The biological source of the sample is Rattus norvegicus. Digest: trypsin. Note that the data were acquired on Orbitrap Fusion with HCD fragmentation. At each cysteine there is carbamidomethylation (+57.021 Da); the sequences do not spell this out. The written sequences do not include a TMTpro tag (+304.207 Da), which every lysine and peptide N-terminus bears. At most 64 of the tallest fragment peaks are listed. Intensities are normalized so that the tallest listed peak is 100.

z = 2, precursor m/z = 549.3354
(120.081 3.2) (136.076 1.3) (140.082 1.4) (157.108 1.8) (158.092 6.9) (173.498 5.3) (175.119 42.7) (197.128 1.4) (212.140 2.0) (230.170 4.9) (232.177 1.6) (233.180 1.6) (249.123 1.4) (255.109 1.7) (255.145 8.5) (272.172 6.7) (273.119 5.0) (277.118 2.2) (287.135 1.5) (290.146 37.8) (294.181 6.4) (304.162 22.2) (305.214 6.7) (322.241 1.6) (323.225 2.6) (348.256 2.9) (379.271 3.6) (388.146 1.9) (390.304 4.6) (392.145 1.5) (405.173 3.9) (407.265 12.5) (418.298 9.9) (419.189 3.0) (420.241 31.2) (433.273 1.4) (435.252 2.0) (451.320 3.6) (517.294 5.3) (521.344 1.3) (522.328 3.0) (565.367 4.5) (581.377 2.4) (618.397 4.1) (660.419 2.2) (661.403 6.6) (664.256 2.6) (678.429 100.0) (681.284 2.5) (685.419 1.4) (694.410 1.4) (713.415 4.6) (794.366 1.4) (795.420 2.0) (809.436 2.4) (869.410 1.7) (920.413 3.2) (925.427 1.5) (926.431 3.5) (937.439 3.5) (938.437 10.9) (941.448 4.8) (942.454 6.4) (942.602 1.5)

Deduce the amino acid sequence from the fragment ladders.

Neutral mass 1096.656 Da (precursor m/z 549.3354, 2+).

Stepping through the y ions from the C-terminus, beginning from water plus a proton (19.018):
y1 175.119: +156.101 = R
y2 272.172: +97.053 = P
y? 581.377: +309.205 = a gap (residues unknown)
y? 678.429: +97.052 = P
Mass difference, last y ion to MH+: 419.23 = D with the terminal +304.21

b series, reading in from the N-terminus, initial value a proton (1.007):
b1 420.241: +419.234 = D with the terminal +304.21
b2 517.294: +97.053 = P
b4 713.415: +196.121 = a gap that could be P + V
Last b ion to whole peptide (MH+, less water): 366.24 = a gap (residues unknown)

b 713.415 plus y 272.172 differs from the neutral mass plus two protons by 113.08 = L/I

Sequence with mass gaps: DP<gap 196.121>LPR. L stands for leucine or isoleucine, which have the same mass.

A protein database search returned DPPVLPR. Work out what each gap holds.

- PV: calculated 196.121, observed 196.121
The whole peptide comes to 1096.657 Da, against 1096.656 measured.

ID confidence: 0.95
What each peak is: y1 (175.119); y2 (272.172); y5 (581.377); y6 (678.429); b1 (420.241); b2 (517.294); b4 (713.415); y1-H2O (157.108); y1-NH3 (158.092); y2-NH3 (255.145); y6-NH3 (661.403); a4 (685.419); internal PV (197.128); internal PPV (294.181); internal PPVL (407.265); tag ion (305.214)